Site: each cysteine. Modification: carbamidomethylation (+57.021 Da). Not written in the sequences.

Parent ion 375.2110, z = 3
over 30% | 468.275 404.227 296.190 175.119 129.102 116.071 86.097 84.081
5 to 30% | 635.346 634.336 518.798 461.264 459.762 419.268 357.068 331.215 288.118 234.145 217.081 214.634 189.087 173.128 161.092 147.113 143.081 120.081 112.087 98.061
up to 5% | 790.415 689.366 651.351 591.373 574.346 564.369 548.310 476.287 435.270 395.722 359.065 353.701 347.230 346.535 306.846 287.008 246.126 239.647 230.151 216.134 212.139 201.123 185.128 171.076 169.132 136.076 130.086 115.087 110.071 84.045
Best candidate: STKTDIFRR
Certainty: confident
Molecular formula: C48H82N16O15
Calculated mass: 1122.6146 Da
Mass error: -3.0 ppm
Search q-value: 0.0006
Observed mass: 1122.611 Da
Residues whose order the peaks leave open: F7-R8
Fragment assignments: 84.081 [Imm-K-NH3], 86.097 [Imm-L/I], 112.087 [Imm-R-NH3], 120.081 [Imm-F], 161.092 [a2], 171.076 [b2-H2O], 175.119 [y1], 189.087 [b2], 212.139 [int(TK-H2O)], 217.081 [int(TD)], 230.151 [int(TK)], 239.647 [y3^2+], 296.190 [y4^2+], 353.701 [y5^2+], 404.227 [y6^2+], 459.762 [y7-NH3^2+], 461.264 [y3-NH3], 468.275 [y7^2+], 518.798 [y8^2+], 574.346 [y4-NH3], 591.373 [y4], 689.366 [y5-NH3], 790.415 [y6-NH3]

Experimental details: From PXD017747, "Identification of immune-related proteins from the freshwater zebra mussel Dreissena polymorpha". organism=Dreissena polymorpha. Peptides were generated by digestion with trypsin. MS/MS acquired on Q Exactive HF.